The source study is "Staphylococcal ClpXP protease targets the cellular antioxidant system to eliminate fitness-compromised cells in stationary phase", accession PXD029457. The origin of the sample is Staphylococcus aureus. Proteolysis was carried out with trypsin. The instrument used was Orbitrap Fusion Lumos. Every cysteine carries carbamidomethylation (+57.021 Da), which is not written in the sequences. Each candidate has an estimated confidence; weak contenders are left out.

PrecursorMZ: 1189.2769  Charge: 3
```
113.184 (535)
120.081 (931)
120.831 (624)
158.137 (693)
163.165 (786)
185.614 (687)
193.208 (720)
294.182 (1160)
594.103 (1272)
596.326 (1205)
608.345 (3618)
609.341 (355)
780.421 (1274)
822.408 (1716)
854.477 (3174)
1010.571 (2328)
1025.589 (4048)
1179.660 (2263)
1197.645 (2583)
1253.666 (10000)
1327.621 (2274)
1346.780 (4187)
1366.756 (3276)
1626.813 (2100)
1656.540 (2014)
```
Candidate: LPVVNFAAGGVATPQDAALM[Oxidation]MELGADGVFVGSGIFK
Estimated confidence: 80%
Alternative assignments: LPVVNFAAGGVATPQDAALMM[Oxidation]ELGADGVFVGSGIFK (confidence 10%)
Protein match: Pyridoxal 5'-phosphate synthase subunit PdxS (pdxS, P60797)
Peaks accounted for for the leading candidate: 120.081 [imm F], 294.182 [y2], 608.345 [y6], 854.477 [y8], 1010.571 [y10], 1025.589 [b11], 1179.660 [b13-H2O], 1197.645 [b13], 1253.666 [y13], 1366.756 [y14], 1626.813 [y16]